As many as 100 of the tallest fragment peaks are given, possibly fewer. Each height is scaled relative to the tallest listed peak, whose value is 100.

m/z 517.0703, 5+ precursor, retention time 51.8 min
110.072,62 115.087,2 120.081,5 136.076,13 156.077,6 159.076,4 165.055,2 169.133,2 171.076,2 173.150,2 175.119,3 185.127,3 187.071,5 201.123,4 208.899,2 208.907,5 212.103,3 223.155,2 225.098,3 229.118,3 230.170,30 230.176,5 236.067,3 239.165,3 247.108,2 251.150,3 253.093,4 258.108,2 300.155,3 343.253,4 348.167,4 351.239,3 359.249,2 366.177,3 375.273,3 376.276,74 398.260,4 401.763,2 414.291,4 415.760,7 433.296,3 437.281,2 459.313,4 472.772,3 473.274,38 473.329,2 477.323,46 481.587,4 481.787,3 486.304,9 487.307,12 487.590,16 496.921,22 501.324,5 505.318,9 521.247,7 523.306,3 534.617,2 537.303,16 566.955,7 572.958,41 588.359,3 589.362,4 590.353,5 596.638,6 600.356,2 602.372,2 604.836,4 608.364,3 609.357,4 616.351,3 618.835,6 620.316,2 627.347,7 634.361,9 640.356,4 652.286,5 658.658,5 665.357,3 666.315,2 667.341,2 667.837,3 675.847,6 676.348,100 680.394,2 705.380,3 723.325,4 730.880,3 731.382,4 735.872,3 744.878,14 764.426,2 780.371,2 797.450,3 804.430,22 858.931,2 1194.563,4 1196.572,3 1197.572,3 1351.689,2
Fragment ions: H immonium at 110.07, Y immonium at 136.08, int. DA-28 at 159.08, int. DA at 187.07, int. LD-28 at 201.12, int. HL-28 at 223.16, int. DH-28 at 225.10, int. LD at 229.12, tag ion at 230.17, y2^2 at 239.17, int. HL at 251.15, int. DH at 253.09, int. DAA at 258.11, int. LDA at 300.16, b2^2 at 351.24, y1-17 at 359.25, int. DHL at 366.18, y1 at 376.28, b3^2 at 415.76, y2-18 at 459.31, b4^2 at 473.27, y2 at 477.32, int. K[TMT6plex]E at 487.31, b8^3 at 496.92, b9^3 at 534.62, b5^2 at 537.30, b10^3 at 572.96, y3-18 at 590.35, b11^3 at 596.64, y3 at 608.36, b6^2 at 618.84, b12^3 at 620.32, b13^3 at 658.66, b7-18^2 at 667.34, b7-17^2 at 667.84, b7^2 at 676.35, y4-18 at 705.38, b8-18^2 at 735.87, b8^2 at 744.88, b10^2 at 858.93, b7 at 1351.69
Assignment: [TMT6plex]-NK[TMT6plex]EDQYDHLDAADMTK[TMT6plex]
Estimated confidence: 99%
Close rivals: none found
Mods: a TMT 6/10/11-plex tag on the N-terminus, a TMT 6/10/11-plex tag on K2 and a TMT 6/10/11-plex tag on K16; Elemental formula: C102[13C]12H180N25[15N]3O37S; Monoisotopic mass: 2580.3099 Da; Error: +2.0 ppm; Share of listed intensity explained: 69%; Bond coverage: 14 of 15; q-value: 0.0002; Organism: Homo sapiens; Measured neutral mass: 2580.315 Da; Order not shown by the fragments: N1-K2

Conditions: Organism(s): Homo sapiens. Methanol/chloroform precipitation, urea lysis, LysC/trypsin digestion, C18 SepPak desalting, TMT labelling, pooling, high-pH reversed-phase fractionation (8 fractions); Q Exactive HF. Sample details: run type: fraction series; material: cells; fraction: 3. The sample was digested using trypsin. Fragmentation by HCD; spectra measured on Q Exactive HF.